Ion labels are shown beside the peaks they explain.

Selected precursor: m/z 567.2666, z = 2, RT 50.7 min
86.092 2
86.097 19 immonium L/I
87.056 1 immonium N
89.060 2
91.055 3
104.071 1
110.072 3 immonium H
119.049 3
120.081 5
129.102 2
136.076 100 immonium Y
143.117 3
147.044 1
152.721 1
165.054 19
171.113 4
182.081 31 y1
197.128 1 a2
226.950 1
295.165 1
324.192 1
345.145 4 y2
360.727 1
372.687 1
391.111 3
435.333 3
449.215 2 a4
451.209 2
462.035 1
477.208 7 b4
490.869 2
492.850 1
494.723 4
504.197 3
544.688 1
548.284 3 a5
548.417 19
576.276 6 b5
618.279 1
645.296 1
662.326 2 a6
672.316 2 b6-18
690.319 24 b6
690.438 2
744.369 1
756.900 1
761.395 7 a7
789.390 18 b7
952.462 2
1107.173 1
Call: (-17.03)-QLDHVNVYY (confident, 99%)
PTMs: cyclisation to pyroglutamate on the N-terminus
Elemental formula: C53H72N12O16
Monoisotopic mass: 1132.5189 Da
Share of listed intensity explained: 70%
Bond coverage: 5 of 8
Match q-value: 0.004
From protein: Ras-associated and pleckstrin homology domains-containing protein 1 (RAPH1, Q70E73)
Protein positions: 444-452
Species: Homo sapiens
Neutral mass: 1132.519 Da
Order not shown by the fragments: Q1-H4

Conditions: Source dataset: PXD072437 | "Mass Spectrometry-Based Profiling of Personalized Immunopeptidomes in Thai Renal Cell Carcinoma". Derived from Homo sapiens. Conditions of this sample: material: kidney tumour tissue; clinical group: renal cell carcinoma; extract: HLA class I immunopeptides (W6/32 immunoprecipitation); fraction: 4. Prep note: protease digestion skipped. Analysis was carried out on Q Exactive HF.